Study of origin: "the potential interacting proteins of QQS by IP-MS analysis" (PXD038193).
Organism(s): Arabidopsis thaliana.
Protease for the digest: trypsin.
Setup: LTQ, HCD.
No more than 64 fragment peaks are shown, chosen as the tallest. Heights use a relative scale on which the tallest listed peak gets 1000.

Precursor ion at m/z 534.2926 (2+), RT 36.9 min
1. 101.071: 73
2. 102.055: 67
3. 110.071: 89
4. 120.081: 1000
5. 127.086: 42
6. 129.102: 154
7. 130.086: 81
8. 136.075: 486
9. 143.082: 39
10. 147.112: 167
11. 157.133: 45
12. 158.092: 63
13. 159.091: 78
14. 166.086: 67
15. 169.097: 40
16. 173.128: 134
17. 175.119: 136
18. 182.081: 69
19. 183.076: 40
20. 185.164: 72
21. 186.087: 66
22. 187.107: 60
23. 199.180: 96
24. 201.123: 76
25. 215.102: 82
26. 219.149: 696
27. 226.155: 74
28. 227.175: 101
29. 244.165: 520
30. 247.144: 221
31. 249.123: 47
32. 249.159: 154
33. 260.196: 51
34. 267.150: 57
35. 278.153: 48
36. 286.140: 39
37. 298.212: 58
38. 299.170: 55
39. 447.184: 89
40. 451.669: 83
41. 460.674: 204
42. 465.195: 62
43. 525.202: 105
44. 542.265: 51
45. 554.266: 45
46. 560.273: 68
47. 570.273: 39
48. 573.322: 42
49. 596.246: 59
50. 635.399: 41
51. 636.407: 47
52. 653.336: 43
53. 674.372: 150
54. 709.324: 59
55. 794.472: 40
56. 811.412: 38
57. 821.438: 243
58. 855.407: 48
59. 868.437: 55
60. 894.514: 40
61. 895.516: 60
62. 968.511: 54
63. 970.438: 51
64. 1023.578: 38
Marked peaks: 147.112 y1; 244.165 y2; 573.322 y5; 674.372 y6; 821.438 y7; 968.511 y8; 247.144 b2; 129.102 y1-H2O; 130.086 y1-NH3; 226.155 y2-H2O; 219.149 a2; 173.128 int SI-CO; 201.123 int SI; 249.123 int FT; 465.195 int FTES; 102.055 Imm-E; 120.081 Imm-F
First choice: VFFTESIPK (99%)
Formula: C52H78N10O14 | Calculated monoisotopic mass: 1066.5699 Da | Matched intensity: 52% | Bonds covered: 6 of 8 | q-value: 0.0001 | Observed mass: 1066.571 Da
Probably mixed in: VDAMVFEMK [z=2] - 215.102 b2; 278.153 y2; 286.140 b3; 554.266 y4; 653.336 y5; 855.407 y7; 970.438 y8